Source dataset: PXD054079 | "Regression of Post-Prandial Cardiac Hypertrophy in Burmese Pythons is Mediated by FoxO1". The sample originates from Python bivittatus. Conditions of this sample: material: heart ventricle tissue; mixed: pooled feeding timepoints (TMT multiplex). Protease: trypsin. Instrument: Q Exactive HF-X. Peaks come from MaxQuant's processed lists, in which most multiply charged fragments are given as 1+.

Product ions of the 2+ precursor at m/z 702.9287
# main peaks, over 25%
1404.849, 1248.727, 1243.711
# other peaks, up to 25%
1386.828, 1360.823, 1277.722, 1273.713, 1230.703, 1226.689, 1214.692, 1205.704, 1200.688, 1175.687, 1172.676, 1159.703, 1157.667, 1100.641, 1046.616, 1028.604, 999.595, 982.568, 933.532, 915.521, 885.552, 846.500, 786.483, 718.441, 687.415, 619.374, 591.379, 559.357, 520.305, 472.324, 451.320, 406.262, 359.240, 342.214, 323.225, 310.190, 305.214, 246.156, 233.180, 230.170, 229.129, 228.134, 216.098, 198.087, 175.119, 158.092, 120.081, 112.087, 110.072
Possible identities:
- [TMTpro]-TNVVQSLLAR	0.99
Modifications: a TMTpro tag on the N-terminus
Formula: C55[13C]7H110N16[15N]2O18
Theoretical neutral mass: 1403.8421 Da
Error: +0.5 ppm
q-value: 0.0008
Protein: Phosphatidylinositol-3-phosphatase SAC1 (SACM1L, A0A9F2R6V5)
Protein positions: 401-410
Taxon: Python bivittatus
Observed mass: 1403.843 Da
Order not fixed by the main ion series: none
Fragment assignments:
y1+ +R: 175.119
y2+ +A: 246.156
y3+ +L: 359.240
y4+ +L: 472.324
y5+ +S: 559.357
y6+ +Q: 687.415
y7+ +V: 786.483
y8+ +V: 885.552
y9+ +N: 999.595
b1+ +[TMTpro]-T: 406.262
b2+ +N: 520.305
b3+ +V: 619.374
b4+ +V: 718.441
b5+ +Q: 846.500
b6+ +S: 933.532
b7+ +L: 1046.616
b8+ +L: 1159.703
y1-NH3+: 158.092
y2-NH3+: 229.129
y3-NH3+: 342.214
y9-NH3+: 982.568
b6-H2O+: 915.521
b7-H2O+: 1028.604
a3+: 591.379
p+: 1404.849
imm(R-NH3): 112.087
cleaved tag: 305.214